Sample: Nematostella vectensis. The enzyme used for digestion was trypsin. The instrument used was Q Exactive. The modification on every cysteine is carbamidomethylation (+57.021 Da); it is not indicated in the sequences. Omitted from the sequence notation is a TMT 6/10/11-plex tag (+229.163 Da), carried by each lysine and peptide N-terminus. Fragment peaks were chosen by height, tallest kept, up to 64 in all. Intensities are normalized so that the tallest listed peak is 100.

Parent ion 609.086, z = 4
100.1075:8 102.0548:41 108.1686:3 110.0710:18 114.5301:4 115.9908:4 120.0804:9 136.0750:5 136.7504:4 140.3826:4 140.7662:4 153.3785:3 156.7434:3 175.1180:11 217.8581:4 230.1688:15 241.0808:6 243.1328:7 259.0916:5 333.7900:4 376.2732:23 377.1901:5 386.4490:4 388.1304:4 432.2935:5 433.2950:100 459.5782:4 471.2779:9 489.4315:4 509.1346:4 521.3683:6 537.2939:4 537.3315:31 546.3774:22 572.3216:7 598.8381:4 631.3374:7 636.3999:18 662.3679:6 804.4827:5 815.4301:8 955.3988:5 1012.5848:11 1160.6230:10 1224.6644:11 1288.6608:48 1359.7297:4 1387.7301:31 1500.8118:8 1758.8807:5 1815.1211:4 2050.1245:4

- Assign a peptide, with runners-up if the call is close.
  1. GLHVPAHAM(ox)EVIEEELGK (almost certain)

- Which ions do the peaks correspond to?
  433.2950	y2
1288.6608	b10
102.0548	immonium E
1387.7301	b11
537.3315	b3
376.2732	y1
546.3774	y3
110.0710	immonium H
636.3999	b4
230.1688	cleaved tag
1012.5848	b8
1224.6644	b10-CH4SO
471.2779	b7²⁺
815.4301	b13²⁺
1500.8118	b12
243.1328	internal IE
241.0808	internal EE-H2O
377.1901	internal PAHA
259.0916	internal EE
1758.8807	b14
804.4827	b6
1359.7297	a11
388.1304	internal EEE

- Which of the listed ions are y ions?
  y1, y2 and y3.

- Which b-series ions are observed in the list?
  b3, b4, b6, b7, b8, b10, b11, b12, b13 and b14.

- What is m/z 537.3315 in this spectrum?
  The peak at m/z 537.3315 is b3: the first 3 residues (GLH), charge 1+.